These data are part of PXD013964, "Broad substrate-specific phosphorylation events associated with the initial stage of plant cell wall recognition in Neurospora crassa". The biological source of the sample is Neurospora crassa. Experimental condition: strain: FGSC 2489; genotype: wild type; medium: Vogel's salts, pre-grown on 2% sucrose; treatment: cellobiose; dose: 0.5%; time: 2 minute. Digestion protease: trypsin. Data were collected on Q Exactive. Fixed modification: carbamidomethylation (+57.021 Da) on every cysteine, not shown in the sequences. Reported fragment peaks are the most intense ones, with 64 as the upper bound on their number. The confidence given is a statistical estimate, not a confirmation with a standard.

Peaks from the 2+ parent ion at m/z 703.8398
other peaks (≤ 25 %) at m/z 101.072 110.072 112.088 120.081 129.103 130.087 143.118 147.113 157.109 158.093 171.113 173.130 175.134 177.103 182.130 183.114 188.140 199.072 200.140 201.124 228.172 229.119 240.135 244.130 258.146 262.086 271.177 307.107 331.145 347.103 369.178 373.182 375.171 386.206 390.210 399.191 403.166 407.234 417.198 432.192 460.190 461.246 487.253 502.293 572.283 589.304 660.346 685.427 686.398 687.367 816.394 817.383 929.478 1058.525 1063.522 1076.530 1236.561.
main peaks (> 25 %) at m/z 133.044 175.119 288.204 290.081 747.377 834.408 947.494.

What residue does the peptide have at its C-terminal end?
Arginine, R.

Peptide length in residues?
13 residues in total.

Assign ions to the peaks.
834.41 y8+; 133.04 imm. C(cam); 290.08 CE internal; 947.49 y9+; 175.12 y1+; 747.38 y7+; 1076.53 y10+; 331.15 b3+; 660.35 y6+; 143.12 a2+; 589.30 y5+; 171.11 b2+; 262.09 CE-CO internal; 390.21 y3+; 403.17 LCE internal; 417.20 EISS internal; 461.25 y4+; 460.19 b4+; 201.12 IS internal; 158.09 y1-NH3+; 817.38 y8-NH3+; 183.11 IS-H2O internal; 373.18 y3-NH3+; 816.39 y8-H2O+; 432.19 a4+; 112.09 imm. R-NH3; 173.13 IS-CO internal; 1058.53 y10-H2O+; 1236.56 y11+; 929.48 y9-H2O+; 157.11 y1-H2O+; 572.28 y5-NH3+; 101.07 imm. Q

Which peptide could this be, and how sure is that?
GLCEISSAQASQR (0.99)

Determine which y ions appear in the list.
y1, y3, y4, y5, y6, y7, y8, y9, y10 and y11.

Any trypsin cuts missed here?
None present.

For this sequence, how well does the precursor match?
The computed m/z is 703.8383; the error is therefore +2.2 ppm.